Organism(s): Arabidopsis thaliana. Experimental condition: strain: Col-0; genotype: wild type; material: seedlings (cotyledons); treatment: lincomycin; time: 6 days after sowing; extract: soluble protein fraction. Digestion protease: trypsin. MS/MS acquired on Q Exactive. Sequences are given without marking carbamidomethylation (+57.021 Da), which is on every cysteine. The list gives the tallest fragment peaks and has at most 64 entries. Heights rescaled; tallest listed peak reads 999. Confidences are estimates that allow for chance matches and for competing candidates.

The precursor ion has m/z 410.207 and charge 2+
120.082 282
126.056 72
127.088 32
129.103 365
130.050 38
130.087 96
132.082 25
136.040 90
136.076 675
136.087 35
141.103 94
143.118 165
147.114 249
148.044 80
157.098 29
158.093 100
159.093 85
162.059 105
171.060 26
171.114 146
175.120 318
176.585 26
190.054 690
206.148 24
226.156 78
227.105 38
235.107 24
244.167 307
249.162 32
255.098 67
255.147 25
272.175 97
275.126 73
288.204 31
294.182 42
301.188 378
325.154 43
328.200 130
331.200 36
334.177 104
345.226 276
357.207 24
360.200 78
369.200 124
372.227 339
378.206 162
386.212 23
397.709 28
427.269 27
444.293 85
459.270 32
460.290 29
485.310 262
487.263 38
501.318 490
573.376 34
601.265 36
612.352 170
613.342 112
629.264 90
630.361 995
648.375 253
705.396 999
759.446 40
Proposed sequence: [+42.0106]-M[+15.9949]EGVGLR, 99%
Formula: C33H58N10O12S
Theoretical neutral mass: 818.3956 Da
Bond coverage: 6 of 6
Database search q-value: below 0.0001
Protein: Alkaline/neutral invertase CINV1 (CINV1, Q9LQF2)
Residues: 1-7
Identified fragments:
y1-NH3	158.093
a1	162.059
y1	175.120
b1	190.054
b2-CH4SO	255.098
y2	288.204
y3-NH3	328.200
y3	345.226
precursor-CH4SO++	378.206
y4-NH3	427.269
y4	444.293
y5	501.318
y6-H2O	612.352
y6	630.361